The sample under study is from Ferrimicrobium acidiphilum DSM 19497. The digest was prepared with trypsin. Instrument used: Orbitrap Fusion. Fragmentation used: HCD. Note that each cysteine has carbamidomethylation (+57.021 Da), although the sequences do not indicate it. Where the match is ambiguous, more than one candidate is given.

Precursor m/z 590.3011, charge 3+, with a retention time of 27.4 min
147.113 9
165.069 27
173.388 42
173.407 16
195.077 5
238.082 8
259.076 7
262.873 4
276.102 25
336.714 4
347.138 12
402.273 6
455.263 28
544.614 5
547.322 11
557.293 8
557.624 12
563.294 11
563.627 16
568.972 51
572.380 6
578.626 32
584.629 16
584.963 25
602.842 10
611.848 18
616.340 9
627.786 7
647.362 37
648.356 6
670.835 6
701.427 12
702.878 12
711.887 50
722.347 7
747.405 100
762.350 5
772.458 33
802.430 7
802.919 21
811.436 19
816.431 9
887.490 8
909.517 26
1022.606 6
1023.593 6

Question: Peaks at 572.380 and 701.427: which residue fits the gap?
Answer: Difference 129.047, in line with glutamate (E) (residue mass 129.043).

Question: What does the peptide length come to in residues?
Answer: A total of 17 residues.

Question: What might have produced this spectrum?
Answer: M(+15.99)QAEAEALHAEGIVGVK
Posterior probability: 0.99
Other possibilities: none in contention

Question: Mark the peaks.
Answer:
| m/z | ion |
|---|---|
| 147.113 | y1 |
| 259.076 | b2-NH3 |
| 276.102 | b2 |
| 347.138 | b3 |
| 402.273 | y4 |
| 455.263 | y9 2+ |
| 547.322 | y11 2+ |
| 568.972 | p-CH4SO 3+ |
| 572.380 | y6 |
| 584.629 | p-NH3 3+ |
| 584.963 | p-NH3 3+ 13C |
| 602.842 | y12-H2O 2+ |
| 611.848 | y12 2+ |
| 627.786 | b12 2+ |
| 647.362 | y13 2+ |
| 701.427 | y7 |
| 702.878 | y14-H2O 2+ |
| 711.887 | y14 2+ |
| 747.405 | y15 2+ |
| 772.458 | y8 |
| 802.430 | y16-H2O 2+ |
| 802.919 | y16-NH3 2+ |
| 811.436 | y16 2+ |
| 909.517 | y9 |
| 1022.606 | y10 |

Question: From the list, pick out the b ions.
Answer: b2, b3 and b12.

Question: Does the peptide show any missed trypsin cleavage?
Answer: No.